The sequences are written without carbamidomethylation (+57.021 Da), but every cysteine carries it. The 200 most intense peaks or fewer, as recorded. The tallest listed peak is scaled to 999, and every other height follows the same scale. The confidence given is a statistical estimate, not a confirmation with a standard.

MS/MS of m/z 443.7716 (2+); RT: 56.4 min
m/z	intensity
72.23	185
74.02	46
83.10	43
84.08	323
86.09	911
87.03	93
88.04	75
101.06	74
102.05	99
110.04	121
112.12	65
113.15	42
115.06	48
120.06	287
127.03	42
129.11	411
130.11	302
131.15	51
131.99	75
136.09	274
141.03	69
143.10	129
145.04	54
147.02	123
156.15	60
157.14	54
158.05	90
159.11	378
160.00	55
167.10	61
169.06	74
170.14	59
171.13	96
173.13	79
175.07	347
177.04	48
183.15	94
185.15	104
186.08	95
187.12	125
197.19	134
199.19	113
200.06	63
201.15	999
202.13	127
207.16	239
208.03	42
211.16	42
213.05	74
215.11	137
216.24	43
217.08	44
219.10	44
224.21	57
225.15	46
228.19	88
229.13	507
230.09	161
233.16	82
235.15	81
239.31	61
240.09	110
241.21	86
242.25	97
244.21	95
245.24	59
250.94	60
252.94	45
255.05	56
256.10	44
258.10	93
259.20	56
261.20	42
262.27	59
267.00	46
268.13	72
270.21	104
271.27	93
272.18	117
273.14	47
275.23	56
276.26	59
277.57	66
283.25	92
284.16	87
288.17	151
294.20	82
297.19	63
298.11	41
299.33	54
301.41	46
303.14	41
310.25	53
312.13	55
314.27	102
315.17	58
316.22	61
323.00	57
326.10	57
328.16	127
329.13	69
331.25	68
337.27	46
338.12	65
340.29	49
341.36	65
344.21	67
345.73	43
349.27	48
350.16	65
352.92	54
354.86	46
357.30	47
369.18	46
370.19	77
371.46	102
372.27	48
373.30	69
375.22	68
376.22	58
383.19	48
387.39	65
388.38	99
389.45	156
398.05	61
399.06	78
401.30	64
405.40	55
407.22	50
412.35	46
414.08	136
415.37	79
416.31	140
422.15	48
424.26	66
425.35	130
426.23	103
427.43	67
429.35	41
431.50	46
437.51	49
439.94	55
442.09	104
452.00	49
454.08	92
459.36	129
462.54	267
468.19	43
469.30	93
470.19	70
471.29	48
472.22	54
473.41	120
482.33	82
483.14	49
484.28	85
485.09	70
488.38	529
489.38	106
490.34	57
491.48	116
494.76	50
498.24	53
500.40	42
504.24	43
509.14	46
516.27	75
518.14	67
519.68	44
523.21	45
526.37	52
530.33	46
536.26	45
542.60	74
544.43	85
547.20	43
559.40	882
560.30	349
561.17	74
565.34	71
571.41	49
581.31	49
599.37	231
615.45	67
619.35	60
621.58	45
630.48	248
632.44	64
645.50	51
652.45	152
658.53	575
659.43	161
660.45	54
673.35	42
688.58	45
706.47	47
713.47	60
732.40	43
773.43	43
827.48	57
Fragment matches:
* 72.23 = imm(V)
* 86.09 = imm(L/I)
* 175.07 = y1
* 201.15 = a2
* 211.16 = b2-H2O
* 229.13 = b2
* 270.21 = y2-H2O
* 288.17 = y2
* 310.25 = b3-H2O
* 328.16 = b3
* 488.38 = y4
* 489.38 = y4 isotope
* 559.40 = y5
* 560.30 = y5 isotope
* 599.37 = b6
* 658.53 = y6
* 659.43 = y6 isotope
Peptide: DLVAVTLR
Reliability: 99%
PTMs: none; Molecular formula: C39H71N11O12; Matched intensity: 30%; Source protein: Uncharacterized protein (TGME49_232150, S8EZT1); Location: 442-449; Protein's organism: Toxoplasma gondii; Measured neutral mass: 885.529 Da; Order not fixed by the main ion series: D1-L2, V5-T6

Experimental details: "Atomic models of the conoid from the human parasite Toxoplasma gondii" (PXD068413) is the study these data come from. The biological material was derived from Toxoplasma gondii. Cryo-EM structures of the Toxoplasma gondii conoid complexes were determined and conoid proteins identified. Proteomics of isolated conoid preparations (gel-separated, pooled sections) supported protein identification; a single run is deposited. enzyme=trypsin. Note that the instrument was Orbitrap Eclipse. Fragments were measured at unit resolution, so match them within 0.5 m/z.